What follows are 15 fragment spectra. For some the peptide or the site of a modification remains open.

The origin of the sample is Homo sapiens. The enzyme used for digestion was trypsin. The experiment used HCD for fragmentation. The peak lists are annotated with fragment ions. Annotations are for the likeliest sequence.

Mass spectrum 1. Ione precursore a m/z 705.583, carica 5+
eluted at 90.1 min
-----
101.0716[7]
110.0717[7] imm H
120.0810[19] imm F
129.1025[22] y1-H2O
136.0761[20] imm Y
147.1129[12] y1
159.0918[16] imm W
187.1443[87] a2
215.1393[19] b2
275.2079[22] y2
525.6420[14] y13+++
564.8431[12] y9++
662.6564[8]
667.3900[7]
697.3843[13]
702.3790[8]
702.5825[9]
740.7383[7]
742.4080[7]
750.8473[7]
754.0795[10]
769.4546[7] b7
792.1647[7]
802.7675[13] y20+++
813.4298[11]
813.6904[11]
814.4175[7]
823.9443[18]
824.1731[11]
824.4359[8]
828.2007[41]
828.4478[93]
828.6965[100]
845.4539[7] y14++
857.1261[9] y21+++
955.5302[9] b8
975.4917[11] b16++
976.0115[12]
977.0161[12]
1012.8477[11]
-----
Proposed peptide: TIGLREVWYFGLHYVDNKGFPTWLKLDKK, probable
From protein: Ezrin (EZR, P15311)
Protein positions: 36-64
Protein's organism: Homo sapiens
Residues whose order the peaks leave open: T1-I2, G3-V7, F10-V15, N17-F20, P21-D27

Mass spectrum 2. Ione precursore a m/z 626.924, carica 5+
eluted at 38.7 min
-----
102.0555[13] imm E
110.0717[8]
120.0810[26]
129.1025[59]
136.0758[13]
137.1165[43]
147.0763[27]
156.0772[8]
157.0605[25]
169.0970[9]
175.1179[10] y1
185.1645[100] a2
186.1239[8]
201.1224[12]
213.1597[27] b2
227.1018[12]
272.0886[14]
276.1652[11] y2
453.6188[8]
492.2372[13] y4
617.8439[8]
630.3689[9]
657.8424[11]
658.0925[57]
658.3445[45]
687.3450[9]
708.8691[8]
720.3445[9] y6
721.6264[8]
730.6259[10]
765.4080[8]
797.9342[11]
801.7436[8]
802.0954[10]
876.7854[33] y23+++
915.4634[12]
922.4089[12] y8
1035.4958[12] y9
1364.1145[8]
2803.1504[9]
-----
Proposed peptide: LVSSDPEINTKKINPENSKLSDLDSETR isolated at M+1, likely / LVSSDPEINTKKIN(deam)PENSKLSDLDSETR, unlikely / LVSSDPEIN(deam)TKKINPENSKLSDLDSETR, unlikely / LVSSDPEINTKKINPEN(deam)SKLSDLDSETR, unlikely
From protein: Nuclear migration protein nudC (NUDC, Q9Y266)
Protein positions: 257-284
Protein's organism: Homo sapiens

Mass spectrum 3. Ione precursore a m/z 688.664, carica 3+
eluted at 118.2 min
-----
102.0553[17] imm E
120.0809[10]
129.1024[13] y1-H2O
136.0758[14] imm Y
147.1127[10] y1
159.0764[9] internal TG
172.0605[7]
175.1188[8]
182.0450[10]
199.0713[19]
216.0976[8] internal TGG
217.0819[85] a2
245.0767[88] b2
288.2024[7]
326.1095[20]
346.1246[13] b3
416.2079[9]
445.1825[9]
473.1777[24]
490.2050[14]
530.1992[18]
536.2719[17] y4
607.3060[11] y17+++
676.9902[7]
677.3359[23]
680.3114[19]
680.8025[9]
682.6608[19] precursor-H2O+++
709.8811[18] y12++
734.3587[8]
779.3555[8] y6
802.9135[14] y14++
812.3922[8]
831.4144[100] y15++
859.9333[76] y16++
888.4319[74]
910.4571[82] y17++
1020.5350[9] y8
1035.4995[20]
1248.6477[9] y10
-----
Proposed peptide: N(deam)ETGGGEGIEVLKNEPYEK, confident
From protein: Phosphatidylinositol transfer protein beta isoform (PITPNB, P48739)
Protein positions: 32-50
Protein's organism: Homo sapiens
Residues whose order the peaks leave open: N1-E2, G6-E7, G8-I9, E10-V11, L12-K13, N14-E15, P16-E18

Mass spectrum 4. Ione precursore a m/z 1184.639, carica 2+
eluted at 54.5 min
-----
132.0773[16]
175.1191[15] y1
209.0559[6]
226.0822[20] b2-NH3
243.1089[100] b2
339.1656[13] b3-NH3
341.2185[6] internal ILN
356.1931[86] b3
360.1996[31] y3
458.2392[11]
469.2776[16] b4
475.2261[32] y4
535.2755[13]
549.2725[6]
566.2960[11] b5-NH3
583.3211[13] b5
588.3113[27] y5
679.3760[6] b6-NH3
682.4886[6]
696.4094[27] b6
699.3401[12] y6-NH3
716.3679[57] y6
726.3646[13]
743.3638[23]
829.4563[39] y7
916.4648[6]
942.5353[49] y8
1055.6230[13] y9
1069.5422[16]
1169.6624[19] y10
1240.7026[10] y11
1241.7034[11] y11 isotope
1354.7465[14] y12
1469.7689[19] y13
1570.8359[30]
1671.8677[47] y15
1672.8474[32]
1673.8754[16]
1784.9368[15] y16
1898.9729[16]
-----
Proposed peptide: NQILNLTTDNANILLQIDNAR isolated at M+1, probable
From protein: Keratin, type I cytoskeletal 10 (KRT10, P13645)
Protein positions: 208-228
Protein's organism: Homo sapiens
Residues whose order the peaks leave open: N1-Q2, N19-A20

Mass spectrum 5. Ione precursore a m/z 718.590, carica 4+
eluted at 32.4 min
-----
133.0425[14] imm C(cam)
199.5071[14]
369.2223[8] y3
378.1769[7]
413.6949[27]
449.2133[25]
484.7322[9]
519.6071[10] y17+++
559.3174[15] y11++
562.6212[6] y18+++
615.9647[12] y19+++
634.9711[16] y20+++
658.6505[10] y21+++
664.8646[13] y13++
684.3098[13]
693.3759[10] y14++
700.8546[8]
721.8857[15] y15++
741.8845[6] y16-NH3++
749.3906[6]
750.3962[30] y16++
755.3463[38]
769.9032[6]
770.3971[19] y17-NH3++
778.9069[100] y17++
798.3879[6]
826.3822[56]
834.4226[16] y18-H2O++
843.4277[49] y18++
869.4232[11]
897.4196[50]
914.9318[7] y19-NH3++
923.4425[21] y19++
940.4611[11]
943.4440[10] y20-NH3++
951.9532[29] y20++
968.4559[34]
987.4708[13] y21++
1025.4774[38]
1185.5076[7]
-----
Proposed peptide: (carb)-MDRPAAAAAAGC(cam)EGGGGPNPGPAGGRRPPR, probable
From protein: Phosphatidylinositol-3-phosphate phosphatase MTMR1 (MTMR1, Q13613)
Protein positions: 1-30
Protein's organism: Homo sapiens
Residues whose order the peaks leave open: M1-A9, P18-N19, P20-R27, P28-R30

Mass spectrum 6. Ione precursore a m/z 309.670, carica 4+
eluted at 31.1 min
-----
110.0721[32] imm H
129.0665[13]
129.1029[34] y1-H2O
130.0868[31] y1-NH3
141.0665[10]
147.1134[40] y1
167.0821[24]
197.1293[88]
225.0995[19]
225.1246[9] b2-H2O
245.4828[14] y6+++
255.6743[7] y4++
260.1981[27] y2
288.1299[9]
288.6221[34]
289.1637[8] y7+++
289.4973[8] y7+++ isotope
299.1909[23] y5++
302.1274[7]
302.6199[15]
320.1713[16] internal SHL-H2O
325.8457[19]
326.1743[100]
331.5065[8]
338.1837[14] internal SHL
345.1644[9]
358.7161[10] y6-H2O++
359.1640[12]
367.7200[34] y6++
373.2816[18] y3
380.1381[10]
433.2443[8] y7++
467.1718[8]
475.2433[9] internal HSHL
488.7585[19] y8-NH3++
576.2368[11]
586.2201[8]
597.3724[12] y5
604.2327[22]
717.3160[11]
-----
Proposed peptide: ELQMHSHLLK, confident
From protein: 2-oxoadipate dehydrogenase complex component E1 (DHTKD1, Q96HY7)
Protein positions: 544-553
Protein's organism: Homo sapiens
Residues whose order the peaks leave open: E1-Q3

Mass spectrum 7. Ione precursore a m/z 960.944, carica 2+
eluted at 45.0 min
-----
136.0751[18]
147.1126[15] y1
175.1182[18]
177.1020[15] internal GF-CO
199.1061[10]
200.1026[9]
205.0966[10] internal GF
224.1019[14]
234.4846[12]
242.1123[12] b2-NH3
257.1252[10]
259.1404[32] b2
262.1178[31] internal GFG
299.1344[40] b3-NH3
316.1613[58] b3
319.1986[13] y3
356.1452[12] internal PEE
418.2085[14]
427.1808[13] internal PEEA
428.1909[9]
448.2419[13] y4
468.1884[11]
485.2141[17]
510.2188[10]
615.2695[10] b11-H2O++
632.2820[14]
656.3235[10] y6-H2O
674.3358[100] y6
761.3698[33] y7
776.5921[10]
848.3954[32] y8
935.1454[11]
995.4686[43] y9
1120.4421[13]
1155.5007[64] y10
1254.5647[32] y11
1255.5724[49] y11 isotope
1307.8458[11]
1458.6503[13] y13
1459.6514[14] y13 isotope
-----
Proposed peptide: (carb)-SKGFGFVC(cam)FSSPEEATK, confident
Residues whose order the peaks leave open: S1-K2, G5-F6, P12-E13, A15-T16

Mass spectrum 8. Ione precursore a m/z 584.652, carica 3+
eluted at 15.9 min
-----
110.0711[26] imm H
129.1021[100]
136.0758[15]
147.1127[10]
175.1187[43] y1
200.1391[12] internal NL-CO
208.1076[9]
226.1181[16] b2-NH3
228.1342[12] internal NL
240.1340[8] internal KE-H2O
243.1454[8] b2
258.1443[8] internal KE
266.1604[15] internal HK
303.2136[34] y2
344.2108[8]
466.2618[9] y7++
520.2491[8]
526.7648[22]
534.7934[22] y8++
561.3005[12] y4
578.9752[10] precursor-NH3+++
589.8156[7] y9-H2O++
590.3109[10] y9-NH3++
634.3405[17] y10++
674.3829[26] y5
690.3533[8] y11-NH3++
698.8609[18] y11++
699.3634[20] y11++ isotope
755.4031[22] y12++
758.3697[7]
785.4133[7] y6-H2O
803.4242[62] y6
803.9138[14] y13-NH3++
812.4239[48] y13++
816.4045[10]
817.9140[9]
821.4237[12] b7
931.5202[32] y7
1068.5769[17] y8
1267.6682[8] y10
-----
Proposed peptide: KNLEAQHKELEEKR, confident
From protein: Septin-7 (SEPTIN7, Q16181)
Protein positions: 388-401
Protein's organism: Homo sapiens
Residues whose order the peaks leave open: A5-Q6

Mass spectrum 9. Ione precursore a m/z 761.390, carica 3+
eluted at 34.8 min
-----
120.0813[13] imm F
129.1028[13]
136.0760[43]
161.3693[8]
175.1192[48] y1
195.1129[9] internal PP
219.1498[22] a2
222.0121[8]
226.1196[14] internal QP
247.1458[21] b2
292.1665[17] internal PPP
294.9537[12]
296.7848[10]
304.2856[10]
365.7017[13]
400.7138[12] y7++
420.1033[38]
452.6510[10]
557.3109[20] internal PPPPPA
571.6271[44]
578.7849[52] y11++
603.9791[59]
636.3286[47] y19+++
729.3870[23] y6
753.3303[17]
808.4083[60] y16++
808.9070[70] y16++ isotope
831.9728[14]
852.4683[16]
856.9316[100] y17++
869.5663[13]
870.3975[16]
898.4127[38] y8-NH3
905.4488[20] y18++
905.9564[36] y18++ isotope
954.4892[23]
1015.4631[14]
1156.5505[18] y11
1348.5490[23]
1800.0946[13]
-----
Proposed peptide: VFQPPPPPPPAPSGDAPAEKER isolated at M+1, possible / VFQ(deam)PPPPPPPAPSGDAPAEKER, unlikely
From protein: Neurabin-2 (PPP1R9B, Q96SB3)
Protein positions: 250-271
Protein's organism: Homo sapiens

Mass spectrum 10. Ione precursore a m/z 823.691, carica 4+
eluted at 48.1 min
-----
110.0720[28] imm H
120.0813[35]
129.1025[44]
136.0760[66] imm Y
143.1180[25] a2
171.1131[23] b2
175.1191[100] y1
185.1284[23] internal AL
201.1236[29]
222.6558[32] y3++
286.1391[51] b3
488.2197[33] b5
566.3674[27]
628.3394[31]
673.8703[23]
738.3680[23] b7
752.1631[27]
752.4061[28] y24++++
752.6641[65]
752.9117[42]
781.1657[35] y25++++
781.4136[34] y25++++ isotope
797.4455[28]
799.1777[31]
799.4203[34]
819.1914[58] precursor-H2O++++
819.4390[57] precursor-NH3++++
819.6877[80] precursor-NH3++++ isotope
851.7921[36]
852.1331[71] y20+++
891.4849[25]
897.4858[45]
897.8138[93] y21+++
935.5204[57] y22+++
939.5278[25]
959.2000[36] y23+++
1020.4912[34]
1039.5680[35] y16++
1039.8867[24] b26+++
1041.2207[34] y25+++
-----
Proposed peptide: VADMALHYANKYN(deam)IMLVRLNSKWDLRR, possible / VADMALHYANKYNIMLVRLN(deam)SKWDLRR, unlikely / VADMALHYAN(deam)KYNIMLVRLNSKWDLRR, unlikely
From protein: T-complex protein 1 subunit theta (CCT8, P50990)
Protein positions: 297-323
Protein's organism: Homo sapiens

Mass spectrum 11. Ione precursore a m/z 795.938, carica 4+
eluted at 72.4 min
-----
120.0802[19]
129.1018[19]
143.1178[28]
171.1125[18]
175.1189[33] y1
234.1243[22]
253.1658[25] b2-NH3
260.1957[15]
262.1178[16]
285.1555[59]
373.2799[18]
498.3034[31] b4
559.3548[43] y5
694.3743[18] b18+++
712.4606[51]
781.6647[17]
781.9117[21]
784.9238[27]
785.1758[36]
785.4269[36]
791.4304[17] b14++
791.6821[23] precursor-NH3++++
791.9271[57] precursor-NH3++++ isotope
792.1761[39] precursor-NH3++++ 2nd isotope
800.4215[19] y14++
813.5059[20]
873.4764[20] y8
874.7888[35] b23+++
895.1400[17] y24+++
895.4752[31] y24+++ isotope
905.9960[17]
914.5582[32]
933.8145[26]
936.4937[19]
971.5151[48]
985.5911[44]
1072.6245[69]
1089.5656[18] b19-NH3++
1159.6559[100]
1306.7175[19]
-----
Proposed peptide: LRLDQLTANSARLEVERDNLAQDLATVR, possible

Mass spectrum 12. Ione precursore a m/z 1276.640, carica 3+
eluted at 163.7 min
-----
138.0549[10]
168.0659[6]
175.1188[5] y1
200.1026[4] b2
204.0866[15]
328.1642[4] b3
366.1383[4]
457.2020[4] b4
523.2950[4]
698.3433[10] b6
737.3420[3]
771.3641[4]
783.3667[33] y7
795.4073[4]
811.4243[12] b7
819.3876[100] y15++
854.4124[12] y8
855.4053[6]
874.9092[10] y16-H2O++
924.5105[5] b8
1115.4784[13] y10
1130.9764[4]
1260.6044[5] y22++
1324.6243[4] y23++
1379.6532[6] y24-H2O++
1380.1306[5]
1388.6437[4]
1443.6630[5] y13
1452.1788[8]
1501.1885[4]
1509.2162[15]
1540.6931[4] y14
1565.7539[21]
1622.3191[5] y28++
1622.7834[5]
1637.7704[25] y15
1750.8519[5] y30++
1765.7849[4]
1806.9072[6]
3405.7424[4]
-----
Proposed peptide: AQQEQLLLQKQLQQQQQQ(deam)PPSQLC(cam)TAPASSHER, unlikely / AQQEQLLLQKQLQQ(deam)QQQQPPSQLC(cam)TAPASSHER, unlikely / AQQEQLLLQKQLQ(deam)QQQQQPPSQLC(cam)TAPASSHER, unlikely / AQQEQLLLQKQLQQQQ(deam)QQPPSQLC(cam)TAPASSHER, unlikely

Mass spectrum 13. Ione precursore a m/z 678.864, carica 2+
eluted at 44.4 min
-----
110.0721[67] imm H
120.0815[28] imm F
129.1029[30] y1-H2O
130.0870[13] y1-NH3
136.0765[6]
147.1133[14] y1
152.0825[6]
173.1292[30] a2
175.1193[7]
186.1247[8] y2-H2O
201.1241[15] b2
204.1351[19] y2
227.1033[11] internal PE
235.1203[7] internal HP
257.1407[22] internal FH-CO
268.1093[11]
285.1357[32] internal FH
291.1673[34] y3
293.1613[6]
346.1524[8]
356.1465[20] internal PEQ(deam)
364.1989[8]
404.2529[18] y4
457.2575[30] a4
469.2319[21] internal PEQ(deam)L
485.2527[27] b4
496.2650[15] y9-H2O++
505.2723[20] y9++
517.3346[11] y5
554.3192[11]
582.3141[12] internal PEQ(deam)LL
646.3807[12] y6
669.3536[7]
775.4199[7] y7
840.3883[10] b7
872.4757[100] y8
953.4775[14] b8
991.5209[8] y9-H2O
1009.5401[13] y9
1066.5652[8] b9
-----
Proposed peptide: SLFHPEQ(deam)LLSGK, confident
From protein: Tubulin alpha chain-like 3 (TUBAL3, A6NHL2)
Protein positions: 92-103
Protein's organism: Homo sapiens
Residues whose order the peaks leave open: S1-L2

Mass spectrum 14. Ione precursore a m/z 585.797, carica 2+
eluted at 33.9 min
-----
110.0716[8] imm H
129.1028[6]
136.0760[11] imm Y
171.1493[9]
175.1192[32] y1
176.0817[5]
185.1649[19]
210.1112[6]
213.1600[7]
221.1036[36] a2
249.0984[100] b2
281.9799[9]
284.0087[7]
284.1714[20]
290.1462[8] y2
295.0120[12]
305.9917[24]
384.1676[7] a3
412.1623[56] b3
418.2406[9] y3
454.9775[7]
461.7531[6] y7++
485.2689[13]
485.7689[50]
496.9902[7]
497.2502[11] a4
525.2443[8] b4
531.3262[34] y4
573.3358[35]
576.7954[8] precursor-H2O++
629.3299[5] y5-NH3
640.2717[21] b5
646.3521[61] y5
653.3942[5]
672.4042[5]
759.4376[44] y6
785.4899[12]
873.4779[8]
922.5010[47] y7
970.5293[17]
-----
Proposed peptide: (pyro)-QHYIDLKDR, confident
Residues whose order the peaks leave open: Q1-H2

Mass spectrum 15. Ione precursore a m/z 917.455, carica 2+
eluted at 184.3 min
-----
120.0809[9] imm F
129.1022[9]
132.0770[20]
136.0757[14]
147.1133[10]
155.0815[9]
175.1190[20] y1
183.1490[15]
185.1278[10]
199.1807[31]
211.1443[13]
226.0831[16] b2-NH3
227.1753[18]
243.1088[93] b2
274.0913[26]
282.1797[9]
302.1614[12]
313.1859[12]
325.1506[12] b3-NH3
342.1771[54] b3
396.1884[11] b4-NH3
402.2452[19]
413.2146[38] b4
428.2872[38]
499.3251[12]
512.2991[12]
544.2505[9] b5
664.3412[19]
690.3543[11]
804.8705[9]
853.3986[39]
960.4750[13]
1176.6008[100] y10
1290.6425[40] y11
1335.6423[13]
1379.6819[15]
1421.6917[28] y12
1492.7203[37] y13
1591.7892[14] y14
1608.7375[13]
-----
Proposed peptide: NQVAMNPQ(deam)NTVFDAKR, possible / NQVAMNPQN(deam)TVFDAKR, unlikely
From protein: Heat shock 70 kDa protein 1-like (HSPA1L, P34931)
Protein positions: 59-74
Protein's organism: Homo sapiens